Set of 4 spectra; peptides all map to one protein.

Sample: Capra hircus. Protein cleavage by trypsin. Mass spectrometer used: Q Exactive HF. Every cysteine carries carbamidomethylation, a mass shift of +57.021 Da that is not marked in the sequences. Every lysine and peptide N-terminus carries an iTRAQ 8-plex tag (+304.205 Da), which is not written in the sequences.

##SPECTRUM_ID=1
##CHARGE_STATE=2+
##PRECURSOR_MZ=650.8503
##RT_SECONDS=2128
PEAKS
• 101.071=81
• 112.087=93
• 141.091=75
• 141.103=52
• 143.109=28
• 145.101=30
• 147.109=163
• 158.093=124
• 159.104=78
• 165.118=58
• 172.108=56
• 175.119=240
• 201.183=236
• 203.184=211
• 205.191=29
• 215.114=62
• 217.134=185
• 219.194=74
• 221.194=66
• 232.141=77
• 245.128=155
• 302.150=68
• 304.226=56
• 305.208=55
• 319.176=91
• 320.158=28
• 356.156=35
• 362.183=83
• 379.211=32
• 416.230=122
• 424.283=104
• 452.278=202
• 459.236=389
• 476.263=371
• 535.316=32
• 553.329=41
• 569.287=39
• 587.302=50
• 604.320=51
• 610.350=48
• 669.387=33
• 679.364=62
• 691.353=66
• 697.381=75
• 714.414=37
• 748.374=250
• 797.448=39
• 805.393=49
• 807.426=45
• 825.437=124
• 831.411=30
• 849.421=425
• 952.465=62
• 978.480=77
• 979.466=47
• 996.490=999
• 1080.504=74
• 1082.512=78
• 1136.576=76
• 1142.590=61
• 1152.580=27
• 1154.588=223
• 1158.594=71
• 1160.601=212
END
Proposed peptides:
1. FTGSQPFGR: 0.99
Ion assignments:
101.07 → Imm-Q
112.09 → Imm-R-NH3
158.09 → y1-NH3+
175.12 → y1+
215.11 → y2-NH3+
217.13 → int. PF-CO
232.14 → y2+
245.13 → int. PF
302.15 → int. PFG
362.18 → y3-NH3+
379.21 → y3+
424.28 → a1+
452.28 → b1+
459.24 → y4-NH3+
476.26 → y4+
535.32 → b2-H2O+
553.33 → b2+
604.32 → y5+
610.35 → b3+
669.39 → a4+
691.35 → y6+
697.38 → b4+
748.37 → y7+
797.45 → a5+
807.43 → b5-H2O+
825.44 → b5+
831.41 → y8-H2O+
849.42 → y8+

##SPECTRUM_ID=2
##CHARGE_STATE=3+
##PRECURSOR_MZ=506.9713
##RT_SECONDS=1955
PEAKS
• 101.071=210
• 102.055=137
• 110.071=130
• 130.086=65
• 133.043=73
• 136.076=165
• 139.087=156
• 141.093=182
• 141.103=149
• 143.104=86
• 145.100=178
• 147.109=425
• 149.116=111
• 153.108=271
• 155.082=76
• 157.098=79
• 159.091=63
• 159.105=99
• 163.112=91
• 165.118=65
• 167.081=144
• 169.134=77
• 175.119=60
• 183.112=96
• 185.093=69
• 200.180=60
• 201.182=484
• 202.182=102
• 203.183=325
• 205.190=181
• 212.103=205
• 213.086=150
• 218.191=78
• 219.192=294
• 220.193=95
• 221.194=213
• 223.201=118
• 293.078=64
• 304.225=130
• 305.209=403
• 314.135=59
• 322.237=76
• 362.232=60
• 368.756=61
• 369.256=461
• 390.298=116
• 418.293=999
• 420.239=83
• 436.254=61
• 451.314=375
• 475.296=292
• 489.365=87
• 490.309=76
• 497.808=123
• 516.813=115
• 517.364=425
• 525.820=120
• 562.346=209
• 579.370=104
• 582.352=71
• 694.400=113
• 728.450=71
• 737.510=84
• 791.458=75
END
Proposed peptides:
1. LVPNPDQK: 0.99
Ion assignments:
101.07 → Imm-Q
305.21 → whole tag
390.30 → a1+
418.29 → b1+
451.31 → y1+
489.37 → a2+
517.36 → b2+
562.35 → y2-NH3+
579.37 → y2+
694.40 → y3+
728.45 → b4+
791.46 → y4+

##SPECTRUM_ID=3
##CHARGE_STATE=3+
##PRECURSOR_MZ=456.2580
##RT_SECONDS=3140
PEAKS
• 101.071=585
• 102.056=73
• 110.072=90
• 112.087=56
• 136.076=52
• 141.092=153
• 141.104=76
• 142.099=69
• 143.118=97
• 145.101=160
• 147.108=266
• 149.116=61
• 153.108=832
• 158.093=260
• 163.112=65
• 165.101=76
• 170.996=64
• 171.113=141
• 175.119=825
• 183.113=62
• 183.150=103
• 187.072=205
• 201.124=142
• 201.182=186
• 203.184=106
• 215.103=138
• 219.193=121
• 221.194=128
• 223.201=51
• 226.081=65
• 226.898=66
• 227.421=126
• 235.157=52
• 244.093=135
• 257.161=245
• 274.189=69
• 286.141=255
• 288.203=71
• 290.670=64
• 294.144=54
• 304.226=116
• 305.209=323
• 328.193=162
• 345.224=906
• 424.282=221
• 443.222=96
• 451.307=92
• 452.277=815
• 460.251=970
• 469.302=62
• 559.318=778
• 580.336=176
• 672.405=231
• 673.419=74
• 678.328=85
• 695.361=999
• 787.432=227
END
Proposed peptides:
1. FQDLVDAVR: 0.99
Ion assignments:
101.07 → Imm-Q
112.09 → Imm-R-NH3
143.12 → int. AV-CO
158.09 → y1-NH3+
171.11 → int. AV
175.12 → y1+
187.07 → int. DA
215.10 → int. VD
244.09 → int. QD
257.16 → y2-NH3+
274.19 → y2+
286.14 → int. VDA
328.19 → y3-NH3+
345.22 → y3+
424.28 → a1+
443.22 → y4-NH3+
452.28 → b1+
460.25 → y4+
559.32 → y5+
580.34 → b2+
672.41 → y6+
678.33 → b3-NH3+
695.36 → b3+
787.43 → y7+

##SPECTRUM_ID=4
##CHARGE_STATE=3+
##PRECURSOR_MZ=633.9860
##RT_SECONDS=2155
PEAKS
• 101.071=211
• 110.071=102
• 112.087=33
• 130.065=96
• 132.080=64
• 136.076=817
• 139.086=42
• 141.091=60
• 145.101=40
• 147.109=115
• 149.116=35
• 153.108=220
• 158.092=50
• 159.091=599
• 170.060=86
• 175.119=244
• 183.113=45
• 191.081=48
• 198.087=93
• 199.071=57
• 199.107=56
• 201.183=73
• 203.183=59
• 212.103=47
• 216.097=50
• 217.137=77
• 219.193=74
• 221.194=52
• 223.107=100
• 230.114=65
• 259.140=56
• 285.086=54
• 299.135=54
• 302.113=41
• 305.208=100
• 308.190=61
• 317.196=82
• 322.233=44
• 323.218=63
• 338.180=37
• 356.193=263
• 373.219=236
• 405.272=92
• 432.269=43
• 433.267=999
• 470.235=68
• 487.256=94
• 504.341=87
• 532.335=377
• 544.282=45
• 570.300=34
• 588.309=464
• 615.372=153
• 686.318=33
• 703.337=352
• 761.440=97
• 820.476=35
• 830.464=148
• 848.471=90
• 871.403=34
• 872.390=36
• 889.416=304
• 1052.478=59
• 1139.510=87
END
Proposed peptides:
1. QVTQSYWDTNPTR: 0.99
Ion assignments:
101.07 → Imm-Q
112.09 → Imm-R-NH3
136.08 → Imm-Y
158.09 → y1-NH3+
159.09 → Imm-W
175.12 → y1+
198.09 → int. QS-H2O
199.11 → int. PT
212.10 → int. NP
216.10 → int. QS
230.11 → int. TQ
259.14 → y2-NH3+
302.11 → int. WD
356.19 → y3-NH3+
373.22 → y3+
405.27 → a1+
433.27 → b1+
470.24 → y4-NH3+
504.34 → a2+
532.34 → b2+
570.30 → y5-H2O+
588.31 → y5+
615.37 → b3-H2O+
703.34 → y6+
761.44 → b4+
820.48 → a5+
830.46 → b5-H2O+
848.47 → b5+
871.40 → y7-H2O+
872.39 → y7-NH3+
889.42 → y7+
1052.48 → y8+
1139.51 → y9+

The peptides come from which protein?
Thrombospondin-1 (THBS1, A0A452F1G2).

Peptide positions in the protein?
FQDLVDAVR (122-130), FTGSQPFGR (672-680), LVPNPDQK (960-967), QVTQSYWDTNPTR (1090-1102).

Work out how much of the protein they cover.
Coverage 3% (39/1218 residues).